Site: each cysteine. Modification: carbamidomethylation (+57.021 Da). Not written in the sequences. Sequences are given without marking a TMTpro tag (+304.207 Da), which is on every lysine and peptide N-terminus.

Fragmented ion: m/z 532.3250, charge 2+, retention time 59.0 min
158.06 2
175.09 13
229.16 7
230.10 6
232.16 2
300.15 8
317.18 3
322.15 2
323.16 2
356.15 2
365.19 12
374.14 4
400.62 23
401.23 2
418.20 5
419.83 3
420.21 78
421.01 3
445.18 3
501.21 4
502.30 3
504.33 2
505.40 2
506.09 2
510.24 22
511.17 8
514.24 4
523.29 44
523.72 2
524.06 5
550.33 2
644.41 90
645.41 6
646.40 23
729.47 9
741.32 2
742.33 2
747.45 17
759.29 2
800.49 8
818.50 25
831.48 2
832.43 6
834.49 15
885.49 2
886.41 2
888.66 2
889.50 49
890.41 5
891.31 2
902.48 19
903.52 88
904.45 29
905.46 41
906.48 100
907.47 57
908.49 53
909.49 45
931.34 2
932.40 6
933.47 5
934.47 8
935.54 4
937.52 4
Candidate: DLLTAAR (secure)
Calculated monoisotopic mass: 1062.6358 Da; Precursor error: -0.3 ppm; Cleavages seen: 5 of 6; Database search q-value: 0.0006; Neutral mass: 1062.635 Da; Order not shown by the fragments: none
Matched peaks: y1-NH3 158.06 | y1 175.09 | y2-NH3 229.16 | y3-NH3 300.15 | y3 317.18 | y4 418.20 | b1 420.21 | y5-NH3 514.24 | parent-H2O++ 523.29 | y6 644.41 | y6 M+1 645.41 | b3 646.40 | b4-H2O 729.47 | b4 747.45 | b5-H2O 800.49 | b5 818.50 | b6 889.50 | b6 M+1 890.41

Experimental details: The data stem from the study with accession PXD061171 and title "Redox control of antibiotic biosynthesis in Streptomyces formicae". Sample source (organism): Streptomyces formicae. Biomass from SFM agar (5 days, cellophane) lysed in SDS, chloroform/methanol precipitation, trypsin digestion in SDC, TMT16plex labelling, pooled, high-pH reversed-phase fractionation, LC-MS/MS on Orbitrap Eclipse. Sample conditions: material: whole-cell biomass; medium: SFM agar; time: 5 days growth. Digestion was done with trypsin. Instrument: Orbitrap Eclipse (fragmentation by CID). Low-resolution MS/MS; allow 0.5 m/z on fragment masses.